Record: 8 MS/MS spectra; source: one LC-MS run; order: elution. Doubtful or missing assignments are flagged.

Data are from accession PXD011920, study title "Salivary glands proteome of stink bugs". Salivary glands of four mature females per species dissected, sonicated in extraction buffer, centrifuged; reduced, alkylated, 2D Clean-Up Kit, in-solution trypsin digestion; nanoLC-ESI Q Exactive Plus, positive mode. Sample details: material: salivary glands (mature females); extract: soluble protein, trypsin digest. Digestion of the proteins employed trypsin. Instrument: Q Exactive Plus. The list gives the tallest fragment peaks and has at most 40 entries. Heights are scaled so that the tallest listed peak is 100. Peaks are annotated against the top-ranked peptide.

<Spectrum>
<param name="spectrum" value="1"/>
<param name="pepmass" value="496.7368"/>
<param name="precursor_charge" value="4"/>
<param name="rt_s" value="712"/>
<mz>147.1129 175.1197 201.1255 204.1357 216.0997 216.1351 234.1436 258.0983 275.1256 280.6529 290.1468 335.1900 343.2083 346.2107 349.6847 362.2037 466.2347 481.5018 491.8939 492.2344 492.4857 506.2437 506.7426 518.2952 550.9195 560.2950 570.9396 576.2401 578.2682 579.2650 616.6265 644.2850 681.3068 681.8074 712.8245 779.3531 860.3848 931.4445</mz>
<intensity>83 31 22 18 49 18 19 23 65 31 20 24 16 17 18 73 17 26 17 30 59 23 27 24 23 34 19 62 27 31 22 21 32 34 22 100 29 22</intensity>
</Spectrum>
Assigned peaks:
* 147.1129 = y1
* 216.1351 = y2-H2O
* 234.1436 = y2
* 275.1256 = b2
* 280.6529 = b5++
* 335.1900 = y3
* 492.2344 = precursor-H2O++++
* 492.4857 = precursor-NH3++++
* 506.2437 = b9++
* 506.7426 = b9++ iso1
* 560.2950 = b5
* 579.2650 = y5
* 644.2850 = y12++
* 712.8245 = y13++
* 860.3848 = y8
Interpretation: HHTAIHAENLGSHEDTSK
Reliability: 0.99
Modifications: none | Precursor error: -0.7 ppm | Bonds covered: 9 of 17

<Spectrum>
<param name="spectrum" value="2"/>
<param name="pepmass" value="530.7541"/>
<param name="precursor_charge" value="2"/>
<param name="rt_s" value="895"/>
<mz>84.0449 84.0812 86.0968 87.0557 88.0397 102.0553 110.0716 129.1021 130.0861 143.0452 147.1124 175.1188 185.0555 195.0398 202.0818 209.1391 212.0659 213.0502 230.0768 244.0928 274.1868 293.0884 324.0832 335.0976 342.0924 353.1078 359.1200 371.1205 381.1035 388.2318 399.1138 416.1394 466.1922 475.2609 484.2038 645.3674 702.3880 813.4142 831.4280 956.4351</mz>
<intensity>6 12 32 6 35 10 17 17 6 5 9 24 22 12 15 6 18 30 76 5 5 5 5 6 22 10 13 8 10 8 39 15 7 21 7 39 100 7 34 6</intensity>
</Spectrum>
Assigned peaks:
* 84.0449 = Imm-E-H2O
* 86.0968 = Imm-L/I
* 87.0557 = Imm-N
* 88.0397 = a1
* 102.0553 = Imm-E
* 175.1188 = y1
* 202.0818 = a2
* 212.0659 = b2-H2O
* 213.0502 = b2-NH3
* 230.0768 = b2
* 244.0928 = NE internal
* 274.1868 = y2
* 342.0924 = b3-NH3
* 359.1200 = b3
* 388.2318 = y3
* 399.1138 = b4-NH3
* 416.1394 = b4
* 475.2609 = y4
* 645.3674 = y6
* 702.3880 = y7
* 813.4142 = y8-H2O
* 831.4280 = y8
Interpretation: DNEGLGSNVR
Reliability: 0.99
Modifications: none | Precursor error: -0.8 ppm | Bonds covered: 7 of 9

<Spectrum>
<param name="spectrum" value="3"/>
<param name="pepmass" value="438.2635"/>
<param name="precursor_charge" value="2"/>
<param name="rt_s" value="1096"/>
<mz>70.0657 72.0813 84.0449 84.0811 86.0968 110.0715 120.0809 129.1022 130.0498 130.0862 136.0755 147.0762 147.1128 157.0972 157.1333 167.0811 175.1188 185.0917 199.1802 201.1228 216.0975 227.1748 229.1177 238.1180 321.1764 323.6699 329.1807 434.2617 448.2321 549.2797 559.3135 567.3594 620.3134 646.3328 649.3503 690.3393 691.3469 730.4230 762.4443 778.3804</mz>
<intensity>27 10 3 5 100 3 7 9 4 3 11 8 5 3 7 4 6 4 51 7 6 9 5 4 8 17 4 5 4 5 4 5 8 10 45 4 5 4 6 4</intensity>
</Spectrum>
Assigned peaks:
* 84.0449 = Imm-Q-NH3
* 84.0811 = Imm-K-NH3
* 86.0968 = Imm-L/I
* 129.1022 = y1-H2O
* 130.0862 = y1-NH3
* 147.1128 = y1
* 199.1802 = a2
* 201.1228 = IS internal
* 216.0975 = SQ internal
* 227.1748 = b2
* 321.1764 = y3
* 329.1807 = ISQ internal
* 434.2617 = y4
* 649.3503 = y6
Interpretation: LISQLSSK
Reliability: 0.95
Modifications: none | Precursor error: +0.1 ppm | Bonds covered: 4 of 7

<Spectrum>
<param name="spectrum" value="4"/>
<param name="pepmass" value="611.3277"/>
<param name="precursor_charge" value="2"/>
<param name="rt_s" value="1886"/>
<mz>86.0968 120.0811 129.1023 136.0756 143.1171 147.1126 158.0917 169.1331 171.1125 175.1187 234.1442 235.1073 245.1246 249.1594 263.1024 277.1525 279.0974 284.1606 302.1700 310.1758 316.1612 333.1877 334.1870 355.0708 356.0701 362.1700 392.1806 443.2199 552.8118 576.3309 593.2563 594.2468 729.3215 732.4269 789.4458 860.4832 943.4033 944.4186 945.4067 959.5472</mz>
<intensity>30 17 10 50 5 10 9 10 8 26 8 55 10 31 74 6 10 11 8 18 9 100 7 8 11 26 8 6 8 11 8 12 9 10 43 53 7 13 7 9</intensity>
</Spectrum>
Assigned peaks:
* 86.0968 = Imm-L/I
* 120.0811 = Imm-F
* 129.1023 = y1-H2O
* 143.1171 = VA-CO internal
* 147.1126 = y1
* 171.1125 = VA internal
* 234.1442 = y2
* 235.1073 = a2
* 263.1024 = b2
* 362.1700 = b3
* 576.3309 = y6
* 732.4269 = y8
* 789.4458 = y9
* 860.4832 = y10
* 959.5472 = y11
Interpretation: DFVAGGVSAAISK
Reliability: 0.99
Modifications: none | Precursor error: +0.6 ppm | Bonds covered: 7 of 12

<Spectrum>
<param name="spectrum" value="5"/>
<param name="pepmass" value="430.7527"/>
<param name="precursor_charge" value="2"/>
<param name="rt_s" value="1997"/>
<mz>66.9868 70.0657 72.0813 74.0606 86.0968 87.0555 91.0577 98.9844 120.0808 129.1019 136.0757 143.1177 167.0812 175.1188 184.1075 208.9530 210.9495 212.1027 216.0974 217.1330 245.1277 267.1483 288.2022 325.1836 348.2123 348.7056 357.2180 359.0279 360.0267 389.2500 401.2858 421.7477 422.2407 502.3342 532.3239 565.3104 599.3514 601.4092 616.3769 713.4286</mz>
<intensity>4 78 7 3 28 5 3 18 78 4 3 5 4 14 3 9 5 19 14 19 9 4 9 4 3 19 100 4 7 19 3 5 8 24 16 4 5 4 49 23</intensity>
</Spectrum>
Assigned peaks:
* 70.0657 = Imm-P
* 74.0606 = Imm-T
* 86.0968 = Imm-L/I
* 87.0555 = Imm-N
* 120.0808 = Imm-F
* 175.1188 = y1
* 184.1075 = PN-CO internal
* 212.1027 = PN internal
* 217.1330 = a2
* 245.1277 = b2
* 288.2022 = y2
* 325.1836 = PNL internal
* 348.2123 = y6-H2O++
* 348.7056 = y6-NH3++
* 357.2180 = y6++
* 389.2500 = y3
* 421.7477 = precursor-H2O++
* 422.2407 = precursor-NH3++
* 502.3342 = y4
* 599.3514 = y5-NH3
* 616.3769 = y5
* 713.4286 = y6
Interpretation: FPNLTIR
Reliability: 0.99
Modifications: none | Precursor error: -0.9 ppm | Bonds covered: 6 of 6

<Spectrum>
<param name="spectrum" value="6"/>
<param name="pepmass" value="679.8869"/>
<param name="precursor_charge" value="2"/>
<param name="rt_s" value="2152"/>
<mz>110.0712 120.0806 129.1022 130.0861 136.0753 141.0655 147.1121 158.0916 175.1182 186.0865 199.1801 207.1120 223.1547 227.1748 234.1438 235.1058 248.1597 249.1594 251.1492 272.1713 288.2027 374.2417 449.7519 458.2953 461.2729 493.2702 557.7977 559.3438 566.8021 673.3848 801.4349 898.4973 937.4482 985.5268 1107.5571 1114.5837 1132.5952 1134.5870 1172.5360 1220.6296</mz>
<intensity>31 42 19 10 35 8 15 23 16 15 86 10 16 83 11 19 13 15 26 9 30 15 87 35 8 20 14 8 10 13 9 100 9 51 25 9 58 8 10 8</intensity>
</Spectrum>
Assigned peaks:
* 120.0806 = Imm-F
* 129.1022 = y1-H2O
* 130.0861 = y1-NH3
* 147.1121 = y1
* 199.1801 = a2
* 207.1120 = FS-CO internal
* 227.1748 = b2
* 235.1058 = FS internal
* 248.1597 = y2
* 374.2417 = b3
* 449.7519 = y8++
* 458.2953 = y4
* 461.2729 = b4
* 493.2702 = y9++
* 557.7977 = y10-H2O++
* 559.3438 = y5
* 566.8021 = y10++
* 673.3848 = y6
* 898.4973 = y8
* 985.5268 = y9
* 1114.5837 = y10-H2O
* 1132.5952 = y10
Interpretation: LLFSPQNTPITK
Reliability: 0.99
Modifications: none | Precursor error: -1.0 ppm | Bonds covered: 8 of 11

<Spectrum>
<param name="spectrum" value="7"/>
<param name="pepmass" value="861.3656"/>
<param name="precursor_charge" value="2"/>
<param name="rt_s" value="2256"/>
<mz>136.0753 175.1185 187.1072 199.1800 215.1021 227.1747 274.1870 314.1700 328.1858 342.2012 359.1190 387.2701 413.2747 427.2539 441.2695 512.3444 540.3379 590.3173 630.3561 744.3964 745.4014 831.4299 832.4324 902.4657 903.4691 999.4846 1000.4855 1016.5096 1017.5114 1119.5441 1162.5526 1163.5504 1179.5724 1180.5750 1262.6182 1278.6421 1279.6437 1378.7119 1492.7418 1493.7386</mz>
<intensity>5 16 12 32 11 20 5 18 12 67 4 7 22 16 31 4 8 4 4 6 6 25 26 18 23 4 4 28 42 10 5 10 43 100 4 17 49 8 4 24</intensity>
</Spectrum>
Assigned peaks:
* 359.1190 = b3
* 1119.5441 = y9
Interpretation: DENEDPGLWEENFK
Reliability: 0.60

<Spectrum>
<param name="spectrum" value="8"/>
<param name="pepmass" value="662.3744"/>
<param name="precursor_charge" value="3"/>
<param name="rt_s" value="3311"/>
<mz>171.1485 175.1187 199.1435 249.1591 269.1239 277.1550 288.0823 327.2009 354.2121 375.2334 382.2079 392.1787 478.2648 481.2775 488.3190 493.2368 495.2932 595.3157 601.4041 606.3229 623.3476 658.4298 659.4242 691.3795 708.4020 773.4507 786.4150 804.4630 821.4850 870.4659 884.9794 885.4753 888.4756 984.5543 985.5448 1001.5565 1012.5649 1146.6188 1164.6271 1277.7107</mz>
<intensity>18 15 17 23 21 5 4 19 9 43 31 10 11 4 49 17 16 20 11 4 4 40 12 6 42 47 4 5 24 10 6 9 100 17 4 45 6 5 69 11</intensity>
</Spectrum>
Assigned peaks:
* 171.1485 = a2
* 175.1187 = y1
* 199.1435 = b2
* 249.1591 = IY-CO internal
* 269.1239 = PGN internal
* 277.1550 = IY internal
* 288.0823 = DDG internal
* 327.2009 = b3
* 375.2334 = y3
* 382.2079 = VQPG internal
* 392.1787 = YID internal
* 481.2775 = b5
* 488.3190 = y4
* 495.2932 = PGNLI internal
* 595.3157 = b6
* 601.4041 = y5
* 658.4298 = y6
* 691.3795 = b7-NH3
* 708.4020 = b7
* 773.4507 = y7
* 804.4630 = b8-NH3
* 821.4850 = b8
* 870.4659 = y8-H2O
* 884.9794 = y16-H2O++
* 885.4753 = y16-NH3++
* 888.4756 = y8
* 984.5543 = b9
* 1001.5565 = y9
* 1146.6188 = y10-H2O
* 1164.6271 = y10
* 1277.7107 = y11
Interpretation: VVQPGNLIYIDDGLISLR
Reliability: 0.99
Modifications: none | Precursor error: +1.0 ppm | Bonds covered: 14 of 17